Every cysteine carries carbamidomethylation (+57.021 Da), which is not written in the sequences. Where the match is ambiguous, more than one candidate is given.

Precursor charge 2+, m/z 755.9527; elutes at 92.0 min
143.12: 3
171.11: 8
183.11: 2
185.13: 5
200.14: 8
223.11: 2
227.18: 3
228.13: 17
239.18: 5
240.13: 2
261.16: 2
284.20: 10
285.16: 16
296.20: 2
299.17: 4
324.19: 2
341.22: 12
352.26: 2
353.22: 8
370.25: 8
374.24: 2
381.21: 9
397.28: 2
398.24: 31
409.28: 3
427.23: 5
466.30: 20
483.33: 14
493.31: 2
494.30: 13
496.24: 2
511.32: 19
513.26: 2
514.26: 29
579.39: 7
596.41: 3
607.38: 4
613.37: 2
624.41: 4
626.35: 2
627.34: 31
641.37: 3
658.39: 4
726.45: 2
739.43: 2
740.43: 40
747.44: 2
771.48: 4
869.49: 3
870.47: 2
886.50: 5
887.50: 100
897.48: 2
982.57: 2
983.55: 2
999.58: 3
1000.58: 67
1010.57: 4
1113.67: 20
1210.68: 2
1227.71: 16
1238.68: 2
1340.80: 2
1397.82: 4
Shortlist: {"GLNIILISR(+6.02)NEEK(+6.02)": 0.75}
Precursor neutral mass: 1509.891 Da
Fragment assignments:
143.12: 3 "a2"
171.11: 8 "b2"
183.11: 2 "?"
185.13: 5 "?"
200.14: 8 "internal LN-CO"
223.11: 2 "?"
227.18: 3 "internal II"
228.13: 17 "internal LN"
239.18: 5 "?"
240.13: 2 "?"
261.16: 2 "?"
284.20: 10 "?"
285.16: 16 "b3"
296.20: 2 "?"
299.17: 4 "?"
324.19: 2 "?"
341.22: 12 "internal LNI"
352.26: 2 "?"
353.22: 8 "?"
370.25: 8 "a4"
374.24: 2 "?"
381.21: 9 "b4-NH3"
397.28: 2 "?"
398.24: 31 "b4"
409.28: 3 "?"
427.23: 5 "?"
466.30: 20 "?"
483.33: 14 "a5"
493.31: 2 "b5-H2O"
494.30: 13 "b5-NH3"
496.24: 2 "?"
511.32: 19 "b5"
513.26: 2 "?"
514.26: 29 "?"
579.39: 7 "?"
596.41: 3 "a6"
607.38: 4 "b6-NH3"
613.37: 2 "?"
624.41: 4 "b6"
626.35: 2 "?"
627.34: 31 "?"
641.37: 3 "?"
658.39: 4 "?"
726.45: 2 "?"
739.43: 2 "?"
740.43: 40 "?"
747.44: 2 "precursor-NH3++"
771.48: 4 "?"
869.49: 3 "y7-H2O"
870.47: 2 "y7-NH3"
886.50: 5 "?"
887.50: 100 "y7"
897.48: 2 "?"
982.57: 2 "y8-H2O"
983.55: 2 "?"
999.58: 3 "?"
1000.58: 67 "y8"
1010.57: 4 "?"
1113.67: 20 "y9"
1210.68: 2 "?"
1227.71: 16 "?"
1238.68: 2 "?"
1340.80: 2 "y11"
1397.82: 4 "?"

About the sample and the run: Sample species: Homo sapiens. Experimental condition: material: kidney cells; treatment: proteasome inhibitor MG132; dose: 1 mM; time: 16 hours; medium: SILAC DMEM with 10% dialyzed fetal bovine serum; extract: K-ε-GG ubiquitin remnant peptide enrichment; method: SILAC (heavy Arg10/Lys6 vs light), Orbitrap Elite; silac mix: ASB11 overexpression (heavy) vs empty vector (light). Enzyme used for proteolysis: trypsin. Frag. method: HCD.